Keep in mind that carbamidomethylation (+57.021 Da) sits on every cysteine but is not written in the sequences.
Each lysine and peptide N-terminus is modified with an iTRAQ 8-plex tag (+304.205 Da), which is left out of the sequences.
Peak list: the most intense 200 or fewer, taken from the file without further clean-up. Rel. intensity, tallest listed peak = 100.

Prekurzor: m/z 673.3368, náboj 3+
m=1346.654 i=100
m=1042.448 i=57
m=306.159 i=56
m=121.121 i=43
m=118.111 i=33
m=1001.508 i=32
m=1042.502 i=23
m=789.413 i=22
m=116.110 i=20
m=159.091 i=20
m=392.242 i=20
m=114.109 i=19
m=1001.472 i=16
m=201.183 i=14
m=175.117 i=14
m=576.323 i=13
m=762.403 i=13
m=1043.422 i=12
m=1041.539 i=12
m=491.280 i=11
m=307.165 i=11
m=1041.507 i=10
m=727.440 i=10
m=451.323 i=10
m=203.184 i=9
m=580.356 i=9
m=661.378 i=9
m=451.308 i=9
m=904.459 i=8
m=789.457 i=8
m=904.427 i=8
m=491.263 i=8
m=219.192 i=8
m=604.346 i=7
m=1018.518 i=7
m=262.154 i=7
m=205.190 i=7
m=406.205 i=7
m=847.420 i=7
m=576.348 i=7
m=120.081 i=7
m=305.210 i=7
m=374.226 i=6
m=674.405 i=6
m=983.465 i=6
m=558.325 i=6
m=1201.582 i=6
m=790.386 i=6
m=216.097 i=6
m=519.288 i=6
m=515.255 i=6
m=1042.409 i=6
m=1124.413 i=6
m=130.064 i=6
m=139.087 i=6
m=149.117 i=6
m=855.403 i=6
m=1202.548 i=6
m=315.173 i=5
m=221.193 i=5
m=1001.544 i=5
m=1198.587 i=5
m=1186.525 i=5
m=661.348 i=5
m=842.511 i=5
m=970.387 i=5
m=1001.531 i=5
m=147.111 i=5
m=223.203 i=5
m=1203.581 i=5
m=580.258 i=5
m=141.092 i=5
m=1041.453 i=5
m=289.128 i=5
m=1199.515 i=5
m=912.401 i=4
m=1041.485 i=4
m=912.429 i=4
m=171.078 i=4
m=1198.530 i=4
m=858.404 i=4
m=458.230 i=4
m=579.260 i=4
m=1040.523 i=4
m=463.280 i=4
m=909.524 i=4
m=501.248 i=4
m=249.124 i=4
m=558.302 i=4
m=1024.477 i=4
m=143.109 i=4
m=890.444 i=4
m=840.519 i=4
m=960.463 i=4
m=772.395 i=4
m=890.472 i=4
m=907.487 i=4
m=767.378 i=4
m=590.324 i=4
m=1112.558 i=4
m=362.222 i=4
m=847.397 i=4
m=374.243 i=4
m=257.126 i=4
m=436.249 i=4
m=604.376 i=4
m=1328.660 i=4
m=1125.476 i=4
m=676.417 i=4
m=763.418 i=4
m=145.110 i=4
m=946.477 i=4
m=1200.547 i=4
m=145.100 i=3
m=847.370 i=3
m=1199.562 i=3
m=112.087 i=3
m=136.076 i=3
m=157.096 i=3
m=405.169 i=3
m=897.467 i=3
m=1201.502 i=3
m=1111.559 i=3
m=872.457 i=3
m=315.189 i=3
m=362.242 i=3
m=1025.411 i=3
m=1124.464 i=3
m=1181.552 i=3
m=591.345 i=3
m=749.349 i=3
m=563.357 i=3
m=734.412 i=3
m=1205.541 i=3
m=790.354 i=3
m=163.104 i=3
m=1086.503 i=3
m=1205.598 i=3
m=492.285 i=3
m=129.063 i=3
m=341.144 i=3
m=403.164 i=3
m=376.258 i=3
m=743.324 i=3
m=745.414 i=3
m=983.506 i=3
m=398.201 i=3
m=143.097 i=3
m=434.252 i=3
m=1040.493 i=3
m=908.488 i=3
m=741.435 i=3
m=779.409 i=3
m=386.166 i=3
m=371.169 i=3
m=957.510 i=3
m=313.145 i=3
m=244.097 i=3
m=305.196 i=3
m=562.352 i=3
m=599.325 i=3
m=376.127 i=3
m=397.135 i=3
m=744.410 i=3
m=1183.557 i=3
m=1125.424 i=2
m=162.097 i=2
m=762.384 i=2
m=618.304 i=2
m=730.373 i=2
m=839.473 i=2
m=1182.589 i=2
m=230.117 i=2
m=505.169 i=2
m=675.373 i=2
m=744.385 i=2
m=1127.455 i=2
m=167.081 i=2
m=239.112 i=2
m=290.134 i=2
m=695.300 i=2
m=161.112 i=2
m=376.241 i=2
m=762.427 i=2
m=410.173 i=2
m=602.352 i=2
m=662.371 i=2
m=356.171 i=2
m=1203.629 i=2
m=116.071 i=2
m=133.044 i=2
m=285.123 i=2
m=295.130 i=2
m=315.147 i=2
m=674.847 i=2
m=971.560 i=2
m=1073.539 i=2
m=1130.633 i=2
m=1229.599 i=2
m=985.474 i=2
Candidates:
  SPSWQQPNQAALSSGR (prob. 0.99)
Calculated mass: 2017.0284 Da | Precursor error: -19.7 ppm | Intensity explained: 25% | Backbone bonds with an ion: 11 of 15 | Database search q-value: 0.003 | Protein match: PDZ and LIM domain 5 (PDLIM5, A0ABI7XWW3) | Organism: Felis catus | Observed mass: 2016.989 Da
Peak assignments:
- immonium R-NH3, 112.087
- reporter, 114.109
- reporter, 116.110
- reporter, 118.111
- reporter, 121.121
- immonium W, 159.091
- y1, 175.117
- cleaved tag, 305.210
- b1, 392.242
- y4, 406.205
- y5, 519.288
- b3-H2O, 558.325
- b3, 576.323
- y6, 590.324
- y7, 661.348
- a4, 734.412
- b4-H2O, 744.385
- b4, 762.403
- y8-NH3, 772.395
- y8, 789.413
- b5-H2O, 872.457
- b5, 890.472
- y10-NH3, 983.465
- b6-NH3, 1001.508
- b6, 1018.518
- y11-NH3, 1111.559
- y11-NH3 13C, 1112.558
- b8, 1229.599

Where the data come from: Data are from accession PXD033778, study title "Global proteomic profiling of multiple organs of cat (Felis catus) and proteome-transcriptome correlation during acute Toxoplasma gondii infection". Species: Felis catus. Protease used: trypsin. Mass spectrometer: TripleTOF 5600.